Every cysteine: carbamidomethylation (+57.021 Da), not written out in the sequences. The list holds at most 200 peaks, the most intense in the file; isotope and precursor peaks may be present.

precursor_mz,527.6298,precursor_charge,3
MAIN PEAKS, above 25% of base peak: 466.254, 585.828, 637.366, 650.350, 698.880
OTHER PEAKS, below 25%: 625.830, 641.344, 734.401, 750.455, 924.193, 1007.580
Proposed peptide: LAPEYEKLGASFKK, probability 99%
Theoretical neutral mass: 1579.8610 Da
Error: +4.2 ppm
Matched intensity: 93%
Residues the ladder does not order: E6-K7, G9-K14
Explained peaks:
466.254	y12³⁺
698.880	y12²⁺
585.828	y10²⁺
637.366	y6
650.350	y11²⁺
641.344	y11-H2O²⁺
750.455	y7
1007.580	y9
734.401	y13²⁺

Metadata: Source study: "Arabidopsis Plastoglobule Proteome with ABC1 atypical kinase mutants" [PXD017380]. The sample under study is from Arabidopsis thaliana. Sample details: strain: Col-0; time: 2.5 weeks growth; medium: soil, 16 hour photoperiod. Enzymatic digestion was performed using trypsin. The measurements were made on Q Exactive.